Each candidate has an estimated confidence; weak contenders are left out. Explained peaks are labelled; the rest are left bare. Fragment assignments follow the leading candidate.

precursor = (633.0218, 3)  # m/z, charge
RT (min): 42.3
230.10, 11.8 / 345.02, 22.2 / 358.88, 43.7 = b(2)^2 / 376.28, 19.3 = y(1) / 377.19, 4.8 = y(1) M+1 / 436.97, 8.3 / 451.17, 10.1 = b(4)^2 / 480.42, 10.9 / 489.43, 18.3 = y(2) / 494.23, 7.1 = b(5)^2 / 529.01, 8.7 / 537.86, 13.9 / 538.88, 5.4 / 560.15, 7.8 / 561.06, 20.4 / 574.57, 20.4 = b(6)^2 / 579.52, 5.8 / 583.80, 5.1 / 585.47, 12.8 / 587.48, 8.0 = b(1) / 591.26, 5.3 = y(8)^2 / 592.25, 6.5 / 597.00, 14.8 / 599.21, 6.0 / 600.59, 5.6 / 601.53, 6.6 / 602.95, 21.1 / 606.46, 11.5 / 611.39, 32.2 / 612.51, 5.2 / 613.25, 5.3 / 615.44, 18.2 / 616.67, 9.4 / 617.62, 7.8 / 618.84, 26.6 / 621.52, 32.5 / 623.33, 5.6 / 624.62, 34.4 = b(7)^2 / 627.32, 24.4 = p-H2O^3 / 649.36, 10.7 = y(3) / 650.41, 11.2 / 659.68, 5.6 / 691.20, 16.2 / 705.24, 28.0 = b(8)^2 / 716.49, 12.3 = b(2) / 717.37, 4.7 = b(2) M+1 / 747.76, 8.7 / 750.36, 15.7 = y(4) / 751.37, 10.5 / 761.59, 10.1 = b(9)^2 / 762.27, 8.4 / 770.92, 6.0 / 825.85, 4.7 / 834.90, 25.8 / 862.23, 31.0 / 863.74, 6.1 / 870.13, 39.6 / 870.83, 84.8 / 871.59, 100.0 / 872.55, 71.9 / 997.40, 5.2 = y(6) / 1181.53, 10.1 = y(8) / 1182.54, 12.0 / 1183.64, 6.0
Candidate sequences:
  [TMT6plex]-K[TMT6plex]EPSSC[Carbamidomethyl]TC[Carbamidomethyl]LK[TMT6plex] (prob. 99%)
Mods: a TMT 6/10/11-plex tag on the N-terminus, a TMT 6/10/11-plex tag on K1, carbamidomethylation on C6, carbamidomethylation on C8 and a TMT 6/10/11-plex tag on K10
Chemical formula: C72[13C]12H144N17[15N]3O24S2
Mass error: +1.0 ppm
Explained intensity: 27%
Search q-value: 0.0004
Species: Homo sapiens
Measured neutral mass: 1896.044 Da

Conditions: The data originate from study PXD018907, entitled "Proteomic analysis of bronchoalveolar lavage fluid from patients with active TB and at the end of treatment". Organism(s): Homo sapiens. Sample conditions: material: bronchoalveolar lavage fluid supernatant; mixed groups: active TB pretreatment and end of treatment in one TMT set; extract: albumin and IgG depleted, C18 StageTip fractionated peptides; fraction: fraction 6. Proteolysis was carried out with trypsin. Acquired on Orbitrap Fusion Lumos with CID. The fragment scans are low resolution (about ±0.5 m/z).